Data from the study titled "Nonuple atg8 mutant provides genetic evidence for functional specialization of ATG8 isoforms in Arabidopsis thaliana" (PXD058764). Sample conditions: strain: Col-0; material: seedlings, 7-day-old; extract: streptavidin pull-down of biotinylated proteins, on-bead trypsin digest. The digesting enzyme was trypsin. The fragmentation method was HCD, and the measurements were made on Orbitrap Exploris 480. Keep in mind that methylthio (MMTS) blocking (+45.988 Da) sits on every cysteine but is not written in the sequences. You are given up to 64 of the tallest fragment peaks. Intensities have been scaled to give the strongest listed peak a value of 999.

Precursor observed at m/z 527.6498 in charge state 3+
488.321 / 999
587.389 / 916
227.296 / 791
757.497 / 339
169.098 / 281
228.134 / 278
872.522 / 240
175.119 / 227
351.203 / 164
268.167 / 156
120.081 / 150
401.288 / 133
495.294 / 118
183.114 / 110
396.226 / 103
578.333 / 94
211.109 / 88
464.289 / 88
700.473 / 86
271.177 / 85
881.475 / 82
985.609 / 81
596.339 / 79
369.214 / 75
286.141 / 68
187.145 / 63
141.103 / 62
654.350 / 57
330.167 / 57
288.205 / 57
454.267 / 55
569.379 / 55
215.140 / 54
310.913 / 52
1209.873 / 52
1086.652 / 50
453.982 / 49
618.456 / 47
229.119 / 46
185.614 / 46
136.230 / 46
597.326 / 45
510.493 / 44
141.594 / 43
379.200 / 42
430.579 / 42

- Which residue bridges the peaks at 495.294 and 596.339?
  The difference is 101.045, which corresponds to threonine (T), residue mass 101.048.

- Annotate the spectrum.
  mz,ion
175.119,y1 +R
288.205,y2 +L
401.288,y3 +L
488.321,y4 +S
587.389,y5 +V
700.473,y6 +L
757.497,y7 +G
872.522,y8 +D
985.609,y9 +L
1086.652,y10 +T
228.134,b2 +LN
396.226,b4 +PA
495.294,b5 +V
596.339,b6 +T
881.475,b9 +LDG
271.177,y2-NH3
569.379,y5-H2O
211.109,b2-NH3
379.200,b4-NH3
578.333,b6-H2O
141.103,int PA-CO
169.098,int PA
187.145,int TL-CO
215.140,int TL
229.119,int LD
268.167,int PAV
286.141,int LDG
330.167,int TLD
369.214,int PAVT
597.326,int PAVTLD

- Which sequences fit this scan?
  LNPAVTLDGLVSLLR
Reliability: 99%
Close rivals: none found

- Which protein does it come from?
  GRR1-like protein 1 (GRH1, Q9ZR12), residues 214 to 228.

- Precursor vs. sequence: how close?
  The calculated m/z equals 527.6505; accordingly, the error equals -1.4 ppm.

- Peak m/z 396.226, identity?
  m/z 396.226 = b4; the first 4 residues (LNPA), charge 1+.

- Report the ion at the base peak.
  The peak at m/z 488.321 belongs to y4, i.e. the last 4 residues (SLLR), charge 1+.